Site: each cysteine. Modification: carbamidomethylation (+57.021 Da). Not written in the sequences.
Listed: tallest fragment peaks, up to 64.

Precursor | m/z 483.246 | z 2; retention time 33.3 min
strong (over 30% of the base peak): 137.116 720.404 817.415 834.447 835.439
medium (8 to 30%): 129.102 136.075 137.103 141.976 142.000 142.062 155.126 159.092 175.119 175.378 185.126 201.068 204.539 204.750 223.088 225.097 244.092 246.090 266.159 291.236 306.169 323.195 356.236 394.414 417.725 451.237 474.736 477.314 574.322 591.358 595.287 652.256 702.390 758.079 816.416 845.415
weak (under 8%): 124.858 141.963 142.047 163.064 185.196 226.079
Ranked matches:
* MNENWK(+8)K(+8): confident
Calculated monoisotopic mass: 964.4771 Da | Intensity explained: 53%
Fragment annotation: y1 155.126, y2 291.236, y3 477.314, y4 591.358, y5 720.404, y6 834.447, y6++ 417.725, b2 246.090, y1-H2O 137.116, y5-H2O 702.390, y6-NH3 817.415, precursor-NH3++ 474.736, internal-NE 244.092, internal-WK(+8) 323.195, immonium W 159.092

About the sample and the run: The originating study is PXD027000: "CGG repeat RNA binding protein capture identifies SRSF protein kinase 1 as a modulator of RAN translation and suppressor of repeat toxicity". The specimen is from Homo sapiens. Conditions of this sample: strain: HEK293T; material: cells; extract: FLAG pull-down of PP7-tagged RNA. Cleaved with trypsin. Instrument: Orbitrap Fusion (fragmentation by HCD).